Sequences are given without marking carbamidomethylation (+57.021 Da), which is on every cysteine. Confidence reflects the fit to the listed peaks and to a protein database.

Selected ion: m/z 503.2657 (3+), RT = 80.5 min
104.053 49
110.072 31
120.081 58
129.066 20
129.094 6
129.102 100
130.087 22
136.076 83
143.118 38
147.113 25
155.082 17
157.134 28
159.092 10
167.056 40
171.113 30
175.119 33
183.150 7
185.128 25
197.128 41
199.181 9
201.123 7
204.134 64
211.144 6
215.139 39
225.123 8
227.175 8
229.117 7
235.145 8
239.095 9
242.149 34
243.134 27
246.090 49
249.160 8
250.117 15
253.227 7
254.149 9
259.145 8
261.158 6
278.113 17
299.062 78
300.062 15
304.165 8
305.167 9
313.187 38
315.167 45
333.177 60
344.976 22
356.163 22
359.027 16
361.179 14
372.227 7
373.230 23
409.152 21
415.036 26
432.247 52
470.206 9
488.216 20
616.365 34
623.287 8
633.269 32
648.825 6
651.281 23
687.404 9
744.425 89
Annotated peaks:
y1 +K	147.113
y2 +G	204.134
y3 +E	333.177
y4 +V	432.247
y6 +LA	616.365
y7 +A	687.404
y8 +G	744.425
b2 +EI	243.134
b4 +MN	488.216
b5 +Y	651.281
y1-H2O	129.102
y1-NH3	130.087
y3-H2O	315.167
b2-H2O	225.123
b3-H2O	356.163
b4-H2O	470.206
b5-H2O	633.269
a2	215.139
a5	623.287
GA internal	129.066
IG-CO internal	143.118
AL-CO internal	157.134
IG internal	171.113
AL internal	185.128
VE-CO internal	201.123
VE internal	229.117
IGA internal	242.149
MN internal	246.090
NY-CO internal	250.117
NY internal	278.113
GALA internal	313.187
MNY internal	409.152
immonium M	104.053
immonium Y	136.076
Top hit: EIMNYIGALAVEGK
Confidence in the match: confident, 99%
Modifications: none
Chemical formula: C67H110N16O21S
Theoretical neutral mass: 1506.7752 Da
Precursor mass error: +0.0 ppm
Share of listed intensity explained: 68%
Backbone bonds with an ion: 10 of 13
Protein: PrkA protein (prkA, Q1D060)
Organism: Myxococcus xanthus

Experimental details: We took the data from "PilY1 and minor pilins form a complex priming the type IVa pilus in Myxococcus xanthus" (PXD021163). Sample species: Myxococcus xanthus DK 1622. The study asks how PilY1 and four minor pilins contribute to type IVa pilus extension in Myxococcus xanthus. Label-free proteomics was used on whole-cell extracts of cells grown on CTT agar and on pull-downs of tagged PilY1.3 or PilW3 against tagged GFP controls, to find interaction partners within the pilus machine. Recorded for this sample: strain: DK1622 derivative. Proteolysis: trypsin. Measurements were performed with Q Exactive as the instrument.